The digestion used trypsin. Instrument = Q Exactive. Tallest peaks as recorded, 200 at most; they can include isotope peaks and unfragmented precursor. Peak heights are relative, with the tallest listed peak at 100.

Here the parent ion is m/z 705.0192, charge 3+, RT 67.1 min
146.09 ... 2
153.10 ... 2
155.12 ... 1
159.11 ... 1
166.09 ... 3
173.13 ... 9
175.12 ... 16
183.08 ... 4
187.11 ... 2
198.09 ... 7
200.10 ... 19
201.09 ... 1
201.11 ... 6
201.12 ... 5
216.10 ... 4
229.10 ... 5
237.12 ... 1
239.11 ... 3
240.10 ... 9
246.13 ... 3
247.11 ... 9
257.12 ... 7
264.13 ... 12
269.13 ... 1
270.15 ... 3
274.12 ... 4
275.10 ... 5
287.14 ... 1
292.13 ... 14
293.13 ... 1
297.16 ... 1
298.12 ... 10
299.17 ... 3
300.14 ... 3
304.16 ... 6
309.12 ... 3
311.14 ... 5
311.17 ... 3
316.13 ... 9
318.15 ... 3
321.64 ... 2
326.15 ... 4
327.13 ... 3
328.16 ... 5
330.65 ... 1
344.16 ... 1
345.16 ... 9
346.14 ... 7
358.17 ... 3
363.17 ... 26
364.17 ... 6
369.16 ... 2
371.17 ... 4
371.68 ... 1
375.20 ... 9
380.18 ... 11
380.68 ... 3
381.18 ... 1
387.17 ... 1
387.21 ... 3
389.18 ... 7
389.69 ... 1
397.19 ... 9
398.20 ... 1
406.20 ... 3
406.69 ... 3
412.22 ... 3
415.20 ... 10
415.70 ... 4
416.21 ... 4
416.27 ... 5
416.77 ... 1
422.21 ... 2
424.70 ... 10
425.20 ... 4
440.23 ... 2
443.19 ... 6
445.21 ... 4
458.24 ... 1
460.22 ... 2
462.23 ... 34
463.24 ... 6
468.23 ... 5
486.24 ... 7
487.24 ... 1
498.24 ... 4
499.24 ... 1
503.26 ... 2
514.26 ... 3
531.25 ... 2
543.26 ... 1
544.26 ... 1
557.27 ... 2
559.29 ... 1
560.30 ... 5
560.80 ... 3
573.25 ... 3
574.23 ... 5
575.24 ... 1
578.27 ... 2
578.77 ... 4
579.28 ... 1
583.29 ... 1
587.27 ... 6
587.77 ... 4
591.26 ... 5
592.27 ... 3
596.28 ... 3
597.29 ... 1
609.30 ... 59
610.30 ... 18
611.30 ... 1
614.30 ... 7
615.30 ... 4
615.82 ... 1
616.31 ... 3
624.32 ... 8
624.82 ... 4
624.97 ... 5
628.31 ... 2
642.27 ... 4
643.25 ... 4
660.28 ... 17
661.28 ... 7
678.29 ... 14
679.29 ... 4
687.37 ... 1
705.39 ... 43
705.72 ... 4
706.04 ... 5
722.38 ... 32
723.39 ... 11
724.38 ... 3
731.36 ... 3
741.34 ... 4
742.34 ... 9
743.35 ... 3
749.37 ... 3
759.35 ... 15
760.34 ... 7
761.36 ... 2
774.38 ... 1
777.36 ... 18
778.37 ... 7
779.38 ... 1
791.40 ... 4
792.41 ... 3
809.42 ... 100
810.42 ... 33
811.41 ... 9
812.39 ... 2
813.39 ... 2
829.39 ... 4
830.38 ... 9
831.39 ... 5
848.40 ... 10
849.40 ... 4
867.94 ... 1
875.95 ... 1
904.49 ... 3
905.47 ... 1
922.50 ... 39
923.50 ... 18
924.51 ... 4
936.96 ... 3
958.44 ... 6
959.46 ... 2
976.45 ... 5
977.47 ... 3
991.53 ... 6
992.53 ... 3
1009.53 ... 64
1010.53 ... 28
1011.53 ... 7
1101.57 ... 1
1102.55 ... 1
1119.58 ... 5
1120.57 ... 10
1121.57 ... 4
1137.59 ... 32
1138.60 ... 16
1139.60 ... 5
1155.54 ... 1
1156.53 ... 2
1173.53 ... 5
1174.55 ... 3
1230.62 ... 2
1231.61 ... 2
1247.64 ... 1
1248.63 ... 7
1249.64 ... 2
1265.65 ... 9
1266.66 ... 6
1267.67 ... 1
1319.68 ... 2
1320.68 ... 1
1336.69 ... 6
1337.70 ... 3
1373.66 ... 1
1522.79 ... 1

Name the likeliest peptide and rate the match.
QYAPMSVAQQSLSLFSAER
Est. probability: 99%

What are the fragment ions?
159.11 [int. SV-CO], 173.13 [int. SL-CO], 175.12 [y1], 183.08 [int. AE-H2O], 187.11 [int. SV], 198.09 [int. QS-H2O], 200.10 [int. AQ], 201.09 [int. AE], 201.11 [int. PM-CO], 201.12 [int. SL], 216.10 [int. QS], 229.10 [int. PM], 257.12 [int. QQ], 264.13 [a2], 274.12 [b2-H2O], 275.10 [b2-NH3], 287.14 [y2-NH3], 292.13 [b2], 293.13 [b2 M+1], 298.12 [int. PMS-H2O], 299.17 [int. VAQ], 300.14 [int. APM], 304.16 [y2], 316.13 [int. PMS], 318.15 [int. MSV], 326.15 [int. QQS-H2O], 328.16 [int. AQQ], 344.16 [int. QQS], 345.16 [b3-H2O], 346.14 [b3-NH3], 358.17 [y3-NH3], 363.17 [b3], 364.17 [b3 M+1], 375.20 [y3], 387.17 [int. APMS], 389.18 [int. MSVA], 415.20 [int. PMSV], 416.21 [int. QSLS], 443.19 [b4-NH3], 445.21 [y4-NH3], 460.22 [b4], 462.23 [y4], 463.24 [y4 M+1], 486.24 [int. PMSVA], 487.24 [int. PMSVA M+1], 560.30 [y10-H2O^2], 560.80 [y10-H2O^2 M+1], 573.25 [b5-H2O], 574.23 [b5-NH3], 575.24 [b5-NH3 M+1], 591.26 [b5], 592.27 [y5-NH3], 609.30 [y5], 610.30 [y5 M+1], 611.30 [y5 M+2], 614.30 [int. PMSVAQ], 615.30 [int. PMSVAQ M+1], 616.31 [int. PMSVAQ M+2], 624.32 [y11-H2O^2], 624.82 [y11-H2O^2 M+1], 660.28 [b6-H2O], 661.28 [b6-H2O M+1], 678.29 [b6], 679.29 [b6 M+1], 722.38 [y6], 723.39 [y6 M+1], 724.38 [y6 M+2], 749.37 [a7], 759.35 [b7-H2O], 760.34 [b7-H2O M+1], 777.36 [b7], 778.37 [b7 M+1], 779.38 [b7 M+2], 791.40 [y7-H2O], 792.41 [y7-H2O M+1], 809.42 [y7], 810.42 [y7 M+1], 811.41 [y7 M+2], 830.38 [b8-H2O], 831.39 [b8-H2O M+1], 848.40 [b8], 849.40 [b8 M+1], 875.95 [y16^2], 904.49 [y8-H2O], 905.47 [y8-NH3], 922.50 [y8], 923.50 [y8 M+1], 924.51 [y8 M+2], 958.44 [b9-H2O], 976.45 [b9], 977.47 [b9 M+1], 991.53 [y9-H2O], 992.53 [y9-H2O M+1], 1009.53 [y9], 1010.53 [y9 M+1], 1011.53 [y9 M+2], 1119.58 [y10-H2O], 1120.57 [y10-NH3], 1121.57 [y10-NH3 M+1], 1137.59 [y10], 1138.60 [y10 M+1], 1139.60 [y10 M+2], 1173.53 [b11-H2O], 1174.55 [b11-H2O M+1], 1247.64 [y11-H2O], 1248.63 [y11-NH3], 1249.64 [y11-NH3 M+1], 1265.65 [y11], 1266.66 [y11 M+1], 1267.67 [y11 M+2], 1336.69 [y12], 1337.70 [y12 M+1], 1373.66 [b13-H2O], 1522.79 [y14]

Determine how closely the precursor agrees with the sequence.
The m/z should be 705.0176 in theory, so the error is +2.3 ppm.

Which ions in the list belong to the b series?
b2, b3, b4, b5, b6, b7, b8 and b9.

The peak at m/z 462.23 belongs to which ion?
At m/z 462.23 the ion is y4, which denotes the last 4 residues (SAER), charge 1+.